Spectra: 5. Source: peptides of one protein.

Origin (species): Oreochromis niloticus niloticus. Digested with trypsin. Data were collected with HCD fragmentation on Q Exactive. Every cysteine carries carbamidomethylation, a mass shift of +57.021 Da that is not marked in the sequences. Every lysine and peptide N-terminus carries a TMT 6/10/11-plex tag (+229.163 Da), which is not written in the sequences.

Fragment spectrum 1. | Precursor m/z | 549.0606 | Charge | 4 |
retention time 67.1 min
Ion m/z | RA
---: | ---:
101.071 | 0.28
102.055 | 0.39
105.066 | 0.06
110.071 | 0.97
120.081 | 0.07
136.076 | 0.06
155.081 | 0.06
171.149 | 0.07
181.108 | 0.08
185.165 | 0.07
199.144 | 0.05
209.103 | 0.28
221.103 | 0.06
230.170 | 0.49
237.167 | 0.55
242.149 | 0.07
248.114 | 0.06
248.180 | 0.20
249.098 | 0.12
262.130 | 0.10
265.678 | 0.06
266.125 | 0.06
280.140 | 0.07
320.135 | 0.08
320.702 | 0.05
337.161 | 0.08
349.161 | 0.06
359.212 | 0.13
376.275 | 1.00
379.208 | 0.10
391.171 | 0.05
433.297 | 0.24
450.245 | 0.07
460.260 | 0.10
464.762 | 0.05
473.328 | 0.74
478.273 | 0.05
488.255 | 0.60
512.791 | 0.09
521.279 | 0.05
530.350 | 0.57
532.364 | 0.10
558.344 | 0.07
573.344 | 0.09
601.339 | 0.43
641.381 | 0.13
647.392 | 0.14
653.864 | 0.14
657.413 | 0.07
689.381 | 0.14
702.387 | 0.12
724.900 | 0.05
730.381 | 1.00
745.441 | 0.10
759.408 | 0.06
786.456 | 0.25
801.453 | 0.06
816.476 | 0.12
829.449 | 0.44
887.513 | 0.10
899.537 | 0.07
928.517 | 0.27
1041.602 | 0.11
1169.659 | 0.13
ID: EELEVVLQHAASQGPK (firm, 99%)
Peak assignments: 376.275 y1+ +K | 473.328 y2+ +P | 237.167 y2++ | 530.350 y3+ +G | 265.678 y3++ | 745.441 y5+ +SQ | 816.476 y6+ +A | 887.513 y7+ +A | 512.791 y8++ +H | 359.212 b1+ +E | 488.255 b2+ +E | 601.339 b3+ +L | 730.381 b4+ +E | 829.449 b5+ +V | 928.517 b6+ +V | 1041.602 b7+ +L | 1169.659 b8+ +Q | 653.864 b9++ +H | 689.381 b10++ +A | 724.900 b11++ +A | 641.381 y4-NH3+ | 759.408 b12-H2O++ | 460.260 a2+ | 573.344 a3+ | 702.387 a4+ | 801.453 a5+ | 155.081 internal GP | 171.149 internal VV-CO | 181.108 internal HA-CO | 199.144 internal VV | 209.103 internal HA | 242.149 internal LQ | 266.125 internal QH | 280.140 internal HAA | 337.161 internal QHA | 379.208 internal LQH | 450.245 internal LQHA | 478.273 internal VLQH | 101.071 immonium Q | 102.055 immonium E | 110.071 immonium H | 230.170 cleaved tag

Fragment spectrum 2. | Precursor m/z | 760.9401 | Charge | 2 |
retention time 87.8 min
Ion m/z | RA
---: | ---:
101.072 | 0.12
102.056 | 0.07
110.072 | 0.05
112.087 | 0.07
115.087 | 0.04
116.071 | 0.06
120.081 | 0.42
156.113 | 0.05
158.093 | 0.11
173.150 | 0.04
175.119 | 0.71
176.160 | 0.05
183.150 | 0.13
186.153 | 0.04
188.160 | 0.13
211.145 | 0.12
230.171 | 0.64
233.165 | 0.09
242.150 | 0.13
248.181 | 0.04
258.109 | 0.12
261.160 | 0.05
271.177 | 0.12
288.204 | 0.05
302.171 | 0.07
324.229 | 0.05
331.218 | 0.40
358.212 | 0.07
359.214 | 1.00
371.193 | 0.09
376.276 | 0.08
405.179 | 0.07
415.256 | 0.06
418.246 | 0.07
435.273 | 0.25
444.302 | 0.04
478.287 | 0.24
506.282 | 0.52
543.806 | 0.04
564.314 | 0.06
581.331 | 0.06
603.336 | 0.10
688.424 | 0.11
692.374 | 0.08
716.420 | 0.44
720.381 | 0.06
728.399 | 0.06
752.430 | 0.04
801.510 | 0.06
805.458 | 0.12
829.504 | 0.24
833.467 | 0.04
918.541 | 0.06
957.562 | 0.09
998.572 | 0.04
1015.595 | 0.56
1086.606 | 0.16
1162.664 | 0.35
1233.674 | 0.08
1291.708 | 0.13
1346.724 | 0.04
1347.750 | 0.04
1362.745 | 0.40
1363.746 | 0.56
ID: EFPIIQEFIR (firm, 99%)
Peak assignments: 175.119 y1+ +R | 288.204 y2+ +I | 435.273 y3+ +F | 564.314 y4+ +E | 692.374 y5+ +Q | 805.458 y6+ +I | 918.541 y7+ +I | 1015.595 y8+ +P | 1162.664 y9+ +F | 359.214 b1+ +E | 506.282 b2+ +F | 603.336 b3+ +P | 716.420 b4+ +I | 829.504 b5+ +I | 957.562 b6+ +Q | 1086.606 b7+ +E | 1233.674 b8+ +F | 158.093 y1-NH3+ | 271.177 y2-NH3+ | 418.246 y3-NH3+ | 998.572 y8-NH3+ | 331.218 a1+ | 478.287 a2+ | 688.424 a4+ | 801.510 a5+ | 752.430 precursor-NH3++ | 183.150 internal PI-CO | 211.145 internal PI | 233.165 internal FI-CO | 242.150 internal IQ | 258.109 internal QE | 261.160 internal FI | 324.229 internal PII | 358.212 internal FPI | 371.193 internal IQE | 405.179 internal QEF | 581.331 internal PIIQE | 728.399 internal PIIQEF | 101.072 immonium Q | 102.056 immonium E | 112.087 immonium R-NH3 | 120.081 immonium F | 230.171 cleaved tag

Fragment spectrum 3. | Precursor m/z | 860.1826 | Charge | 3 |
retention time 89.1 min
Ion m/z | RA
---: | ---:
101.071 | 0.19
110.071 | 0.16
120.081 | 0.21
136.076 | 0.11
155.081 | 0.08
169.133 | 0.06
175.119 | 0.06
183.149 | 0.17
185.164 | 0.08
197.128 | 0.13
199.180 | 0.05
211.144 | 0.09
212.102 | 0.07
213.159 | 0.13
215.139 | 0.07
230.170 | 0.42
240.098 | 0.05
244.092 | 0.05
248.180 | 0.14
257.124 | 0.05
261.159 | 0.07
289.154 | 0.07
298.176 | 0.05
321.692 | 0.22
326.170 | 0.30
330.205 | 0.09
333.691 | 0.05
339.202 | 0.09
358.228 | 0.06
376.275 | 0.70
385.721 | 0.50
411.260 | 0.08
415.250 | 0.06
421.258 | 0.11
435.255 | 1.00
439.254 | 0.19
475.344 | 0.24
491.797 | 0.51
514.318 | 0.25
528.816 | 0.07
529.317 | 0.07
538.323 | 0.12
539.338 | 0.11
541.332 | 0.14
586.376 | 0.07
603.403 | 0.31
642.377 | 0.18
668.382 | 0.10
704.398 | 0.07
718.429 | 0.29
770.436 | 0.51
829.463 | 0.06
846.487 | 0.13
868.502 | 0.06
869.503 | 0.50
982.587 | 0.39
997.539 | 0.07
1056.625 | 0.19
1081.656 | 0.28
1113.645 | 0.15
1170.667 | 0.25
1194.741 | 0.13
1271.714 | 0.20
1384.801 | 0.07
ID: QGVQQVLVLITGGPLQDQVK (firm, 99%)
Peak assignments: 376.275 y1+ +K | 475.344 y2+ +V | 603.403 y3+ +Q | 718.429 y4+ +D | 846.487 y5+ +Q | 1056.625 y7+ +PL | 528.816 y7++ | 1113.645 y8+ +G | 1170.667 y9+ +G | 1271.714 y10+ +T | 1384.801 y11+ +I | 358.228 b1+ +Q | 415.250 b2+ +G | 514.318 b3+ +V | 642.377 b4+ +Q | 770.436 b5+ +Q | 869.503 b6+ +V | 982.587 b7+ +L | 1081.656 b8+ +V | 1194.741 b9+ +L | 586.376 y3-NH3+ | 829.463 y5-NH3+ | 155.081 internal GP | 183.149 internal PL-CO | 185.164 internal VL-CO | 197.128 internal IT-H2O | 211.144 internal PL | 212.102 internal GGP | 213.159 internal VL | 215.139 internal IT | 244.092 internal QD | 257.124 internal QQ | 339.202 internal PLQ | 101.071 immonium Q | 230.170 cleaved tag | 529.317 y7++ isotope

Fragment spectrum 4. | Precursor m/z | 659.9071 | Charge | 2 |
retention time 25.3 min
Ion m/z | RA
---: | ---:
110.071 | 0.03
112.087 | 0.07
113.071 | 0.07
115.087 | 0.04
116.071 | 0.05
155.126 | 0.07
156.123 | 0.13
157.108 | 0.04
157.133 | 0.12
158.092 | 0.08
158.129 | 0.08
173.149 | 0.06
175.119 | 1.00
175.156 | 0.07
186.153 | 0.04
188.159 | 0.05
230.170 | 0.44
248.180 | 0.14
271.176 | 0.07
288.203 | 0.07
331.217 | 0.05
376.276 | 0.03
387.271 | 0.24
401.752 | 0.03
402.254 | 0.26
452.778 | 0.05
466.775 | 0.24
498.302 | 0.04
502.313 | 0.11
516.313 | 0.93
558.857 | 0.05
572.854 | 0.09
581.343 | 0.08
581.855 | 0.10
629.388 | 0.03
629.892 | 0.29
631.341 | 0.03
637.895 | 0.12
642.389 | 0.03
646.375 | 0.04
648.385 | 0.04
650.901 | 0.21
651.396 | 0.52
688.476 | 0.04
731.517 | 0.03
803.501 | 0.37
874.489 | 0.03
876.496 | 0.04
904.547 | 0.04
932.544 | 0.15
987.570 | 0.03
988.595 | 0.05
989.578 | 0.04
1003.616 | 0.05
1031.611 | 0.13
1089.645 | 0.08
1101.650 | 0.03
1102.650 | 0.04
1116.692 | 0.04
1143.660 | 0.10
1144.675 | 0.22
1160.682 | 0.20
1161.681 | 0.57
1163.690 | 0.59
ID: TKDEVIR (firm, 99%)
Peak assignments: 175.119 y1+ +R | 288.203 y2+ +I | 387.271 y3+ +V | 516.313 y4+ +E | 631.341 y5+ +D | 988.595 y6+ +K | 331.217 b1+ +T | 688.476 b2+ +K | 803.501 b3+ +D | 932.544 b4+ +E | 466.775 b4++ | 1031.611 b5+ +V | 572.854 b6++ +I | 157.108 y1-H2O+ | 158.092 y1-NH3+ | 271.176 y2-NH3+ | 498.302 y4-H2O+ | 904.547 a4+ | 1003.616 a5+ | 650.901 precursor-H2O++ | 651.396 precursor-NH3++ | 112.087 immonium R-NH3 | 230.170 cleaved tag

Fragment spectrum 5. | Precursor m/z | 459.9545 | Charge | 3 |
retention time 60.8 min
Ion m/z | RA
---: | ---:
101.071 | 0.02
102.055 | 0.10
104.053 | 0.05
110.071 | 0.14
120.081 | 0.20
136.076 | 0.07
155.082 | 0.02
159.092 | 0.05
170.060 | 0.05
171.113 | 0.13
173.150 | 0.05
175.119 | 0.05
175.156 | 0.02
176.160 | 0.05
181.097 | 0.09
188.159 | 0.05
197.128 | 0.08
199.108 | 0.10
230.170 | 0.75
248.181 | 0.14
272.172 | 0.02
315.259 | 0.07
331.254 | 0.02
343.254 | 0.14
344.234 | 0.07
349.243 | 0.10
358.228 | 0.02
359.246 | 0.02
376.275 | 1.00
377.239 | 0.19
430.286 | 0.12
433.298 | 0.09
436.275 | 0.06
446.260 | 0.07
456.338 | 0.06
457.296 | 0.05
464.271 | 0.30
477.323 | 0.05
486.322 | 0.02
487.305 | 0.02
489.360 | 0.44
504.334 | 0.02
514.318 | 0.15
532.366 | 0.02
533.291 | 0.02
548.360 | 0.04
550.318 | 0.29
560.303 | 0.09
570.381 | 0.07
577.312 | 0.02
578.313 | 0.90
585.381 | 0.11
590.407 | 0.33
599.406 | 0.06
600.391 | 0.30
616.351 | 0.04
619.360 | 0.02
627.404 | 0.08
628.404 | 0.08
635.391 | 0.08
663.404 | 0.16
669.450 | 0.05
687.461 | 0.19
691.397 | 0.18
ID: FSNLPTIK (firm, 99%)
Peak assignments: 376.275 y1+ +K | 489.360 y2+ +I | 590.407 y3+ +T | 687.461 y4+ +P | 344.234 y4++ | 377.239 b1+ +F | 464.271 b2+ +S | 578.313 b3+ +N | 691.397 b4+ +L | 359.246 y1-NH3+ | 669.450 y4-H2O+ | 446.260 b2-H2O+ | 560.303 b3-H2O+ | 349.243 a1+ | 436.275 a2+ | 550.318 a3+ | 663.404 a4+ | 171.113 internal PT-CO | 181.097 internal PT-H2O | 199.108 internal PT | 120.081 immonium F | 230.170 cleaved tag

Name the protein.
Collagen type VI alpha 3 chain (COL6A3, A0A669BIT2).